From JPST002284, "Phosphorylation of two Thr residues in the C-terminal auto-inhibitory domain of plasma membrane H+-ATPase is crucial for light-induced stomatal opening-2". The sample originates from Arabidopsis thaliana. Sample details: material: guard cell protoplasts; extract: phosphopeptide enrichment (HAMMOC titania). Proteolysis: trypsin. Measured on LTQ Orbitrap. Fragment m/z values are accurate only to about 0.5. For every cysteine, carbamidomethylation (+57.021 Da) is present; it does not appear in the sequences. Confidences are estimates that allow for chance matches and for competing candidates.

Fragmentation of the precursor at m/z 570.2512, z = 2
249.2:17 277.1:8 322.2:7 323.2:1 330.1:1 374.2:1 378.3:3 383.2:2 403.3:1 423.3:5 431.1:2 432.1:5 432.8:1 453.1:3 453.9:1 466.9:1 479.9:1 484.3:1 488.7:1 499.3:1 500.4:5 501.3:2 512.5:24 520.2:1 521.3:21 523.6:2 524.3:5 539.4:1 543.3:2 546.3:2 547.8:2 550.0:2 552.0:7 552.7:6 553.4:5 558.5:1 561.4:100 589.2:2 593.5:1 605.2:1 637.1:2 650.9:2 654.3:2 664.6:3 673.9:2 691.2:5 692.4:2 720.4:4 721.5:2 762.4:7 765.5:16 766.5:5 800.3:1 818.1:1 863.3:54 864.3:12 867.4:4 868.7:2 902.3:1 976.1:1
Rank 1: YLTAS[+79.9663]AMFR (very strong, 99%)
Elemental formula: C48H75N12O16PS | Calculated monoisotopic mass: 1138.4882 Da | Precursor mass error: -0.3 ppm | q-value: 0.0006 | Precursor neutral mass: 1138.488 Da | Residues whose order the peaks leave open: Y1-L2, F8-R9
What each peak is: y2 +FR at 322.2, y3 +M at 453.1, y4 +A at 524.3, y5 +S[+79.9663] at 691.2, y6 +A at 762.4, y7 +T at 863.3, b2 +YL at 277.1, b3 +T at 378.3, y7-98 at 765.5, b4-18 at 431.1, b7-98 at 720.4, b8-98 at 867.4, a2 at 249.2, prec-98^2 at 521.3, prec-18^2 at 561.4, y3 M+1 at 453.9, y5 M+1 at 692.4, b7-98 M+1 at 721.5, y7-98 M+1 at 766.5, y7 M+1 at 864.3